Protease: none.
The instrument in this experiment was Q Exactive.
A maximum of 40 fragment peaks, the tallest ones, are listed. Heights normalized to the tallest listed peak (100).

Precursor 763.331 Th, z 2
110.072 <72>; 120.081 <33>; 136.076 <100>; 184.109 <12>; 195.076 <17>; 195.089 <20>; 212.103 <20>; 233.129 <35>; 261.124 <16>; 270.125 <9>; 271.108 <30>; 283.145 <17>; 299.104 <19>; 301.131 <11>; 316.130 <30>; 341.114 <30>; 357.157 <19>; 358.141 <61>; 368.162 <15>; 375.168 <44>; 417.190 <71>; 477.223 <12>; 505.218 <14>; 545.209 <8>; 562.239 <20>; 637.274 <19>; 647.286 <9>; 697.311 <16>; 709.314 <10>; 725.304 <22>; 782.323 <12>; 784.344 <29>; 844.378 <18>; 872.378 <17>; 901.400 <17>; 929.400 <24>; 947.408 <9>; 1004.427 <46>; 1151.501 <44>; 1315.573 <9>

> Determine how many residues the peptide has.
Residue count: 13.

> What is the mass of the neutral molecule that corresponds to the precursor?
Neutral mass = 2 × (m/z − 1.00728) = 1524.647 Da.

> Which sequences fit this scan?
NPYFGYFGYHGFG (high)

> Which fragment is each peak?
immonium H 110.07
immonium F 120.08
immonium Y 136.08
a2 184.11
b2-NH3 195.08
internal HG 195.09
b2 212.10
internal PY-CO 233.13
internal PY 261.12
internal YH 301.13
b3-H2O 357.16
b3-NH3 358.14
internal YFG 368.16
b3 375.17
y4 417.19
internal FGYH 505.22
y6 637.27
y7 784.34
y8 947.41
y9 1004.43
y10 1151.50

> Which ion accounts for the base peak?
m/z 136.076 represents immonium Y, namely the immonium ion of tyrosine.